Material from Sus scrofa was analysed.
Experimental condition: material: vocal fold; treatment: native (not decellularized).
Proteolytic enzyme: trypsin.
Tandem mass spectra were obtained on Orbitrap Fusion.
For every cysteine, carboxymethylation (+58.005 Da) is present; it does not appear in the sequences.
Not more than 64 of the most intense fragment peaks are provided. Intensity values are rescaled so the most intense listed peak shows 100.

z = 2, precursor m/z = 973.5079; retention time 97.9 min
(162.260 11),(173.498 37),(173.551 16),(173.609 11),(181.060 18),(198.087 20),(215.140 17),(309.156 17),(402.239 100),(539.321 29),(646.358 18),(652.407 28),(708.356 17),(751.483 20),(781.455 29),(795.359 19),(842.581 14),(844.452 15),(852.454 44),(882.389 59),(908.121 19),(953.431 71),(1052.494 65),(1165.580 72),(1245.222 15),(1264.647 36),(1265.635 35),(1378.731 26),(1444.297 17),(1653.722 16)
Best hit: EIPAGTLVLVASYDDPGTK, 90%
PTMs: none | Molecular formula: C87H140N20O30 | Theoretical neutral mass: 1945.0044 Da | Precursor error: -1.6 ppm | Matched intensity: 59% | Cleavages seen: 8 of 18 | Measured neutral mass: 1945.001 Da | Stretches of unproven order: E1-I2, P3-L7, Y13-D15, P16-K19
Fragment matches: 215.140 = a2+ | 402.239 = y4+ | 539.321 = int. PAGTLV | 781.455 = b8+ | 795.359 = y7+ | 852.454 = y17++ | 882.389 = y8+ | 953.431 = y9+ | 1052.494 = y10+ | 1165.580 = y11+ | 1264.647 = y12+